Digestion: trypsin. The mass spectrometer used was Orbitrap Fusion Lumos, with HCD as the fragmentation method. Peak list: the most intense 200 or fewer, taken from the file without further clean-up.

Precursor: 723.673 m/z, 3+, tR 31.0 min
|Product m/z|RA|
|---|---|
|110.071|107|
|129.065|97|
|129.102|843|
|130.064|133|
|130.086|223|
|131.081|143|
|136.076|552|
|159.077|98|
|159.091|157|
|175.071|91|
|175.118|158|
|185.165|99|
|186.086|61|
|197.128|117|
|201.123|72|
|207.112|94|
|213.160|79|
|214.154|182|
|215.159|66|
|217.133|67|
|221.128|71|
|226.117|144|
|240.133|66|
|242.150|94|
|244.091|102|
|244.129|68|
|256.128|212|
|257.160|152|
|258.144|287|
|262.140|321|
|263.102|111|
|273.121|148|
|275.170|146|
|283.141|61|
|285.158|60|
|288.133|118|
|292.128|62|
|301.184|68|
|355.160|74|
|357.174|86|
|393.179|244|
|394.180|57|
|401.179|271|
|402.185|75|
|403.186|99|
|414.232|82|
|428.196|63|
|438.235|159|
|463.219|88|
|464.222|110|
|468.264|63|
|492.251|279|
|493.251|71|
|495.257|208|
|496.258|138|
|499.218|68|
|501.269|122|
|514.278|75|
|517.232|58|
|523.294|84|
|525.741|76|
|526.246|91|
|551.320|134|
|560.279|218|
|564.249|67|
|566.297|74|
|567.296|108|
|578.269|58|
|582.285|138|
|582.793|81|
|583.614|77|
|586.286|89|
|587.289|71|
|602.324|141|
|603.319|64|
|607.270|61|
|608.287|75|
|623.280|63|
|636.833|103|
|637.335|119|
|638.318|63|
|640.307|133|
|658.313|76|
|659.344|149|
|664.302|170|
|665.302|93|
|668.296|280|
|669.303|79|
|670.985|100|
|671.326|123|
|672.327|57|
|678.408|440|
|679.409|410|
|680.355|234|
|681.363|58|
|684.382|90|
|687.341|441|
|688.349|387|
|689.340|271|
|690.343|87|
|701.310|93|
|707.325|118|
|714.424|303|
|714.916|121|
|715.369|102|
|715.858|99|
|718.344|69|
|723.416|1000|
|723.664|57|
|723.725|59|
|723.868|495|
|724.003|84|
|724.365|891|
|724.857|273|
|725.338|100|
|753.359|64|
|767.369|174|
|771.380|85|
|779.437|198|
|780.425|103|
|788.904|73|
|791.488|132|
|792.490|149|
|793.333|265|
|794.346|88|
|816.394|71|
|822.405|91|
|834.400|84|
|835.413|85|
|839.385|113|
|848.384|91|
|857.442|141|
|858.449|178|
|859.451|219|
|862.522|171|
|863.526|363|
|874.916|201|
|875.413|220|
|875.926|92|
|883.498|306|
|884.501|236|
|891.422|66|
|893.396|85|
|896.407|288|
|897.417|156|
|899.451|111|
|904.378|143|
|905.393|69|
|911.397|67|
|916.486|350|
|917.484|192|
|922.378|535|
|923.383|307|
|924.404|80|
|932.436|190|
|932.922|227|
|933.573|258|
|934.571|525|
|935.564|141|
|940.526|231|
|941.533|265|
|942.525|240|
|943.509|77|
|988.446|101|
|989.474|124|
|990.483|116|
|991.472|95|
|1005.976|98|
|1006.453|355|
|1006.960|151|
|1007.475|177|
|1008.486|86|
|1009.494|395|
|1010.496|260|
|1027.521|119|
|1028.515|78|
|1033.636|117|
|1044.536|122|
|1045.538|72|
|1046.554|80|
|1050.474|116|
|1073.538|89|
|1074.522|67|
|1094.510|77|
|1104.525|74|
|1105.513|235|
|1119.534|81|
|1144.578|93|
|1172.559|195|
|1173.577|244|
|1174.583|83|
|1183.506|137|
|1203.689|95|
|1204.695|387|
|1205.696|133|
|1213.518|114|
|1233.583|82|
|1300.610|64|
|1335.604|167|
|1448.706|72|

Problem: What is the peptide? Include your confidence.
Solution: GTFDGDKLGDLKEEGDVMDK
Certainty: high
Lower-ranked matches: none in contention

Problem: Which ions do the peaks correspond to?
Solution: 129.102 is y1-H2O; 130.086 is y1-NH3; 131.081 is a2; 159.077 is b2; 244.129 is y2-H2O; 262.140 is y2; 288.133 is b3-H2O; 393.179 is y3; 394.180 is y3 M+1; 414.232 is int(GDKL); 492.251 is y4; 493.251 is y4 M+1; 517.232 is y9-NH3(2+); 525.741 is y9(2+); 526.246 is y9(2+) M+1; 560.279 is b11(2+); 582.285 is y10(2+); 607.270 is y5; 664.302 is y6; 665.302 is y6 M+1; 668.296 is y12(2+); 670.985 is y18(3+); 715.858 is y13-H2O(2+); 753.359 is b14(2+); 788.904 is y14(2+); 793.333 is y7; 816.394 is b8-H2O; 834.400 is b8; 839.385 is b16(2+); 874.916 is y16(2+); 875.413 is y16(2+) M+1; 891.422 is b9; 904.378 is y8-H2O; 922.378 is y8; 923.383 is y8 M+1; 932.436 is y17(2+); 988.446 is b10-H2O; 1005.976 is y18(2+); 1006.453 is b10; 1050.474 is y9; 1119.534 is b11; 1335.604 is y12; 1448.706 is y13
Another precursor seems to contribute: SSVEQHVELYQK (2+), giving 175.071 is b2; 275.170 is y2; 438.235 is y3; 551.320 is y4; 767.369 is b7; 896.407 is b8; 916.486 is y7; 1009.494 is b9; 1172.559 is b10; 1300.610 is b11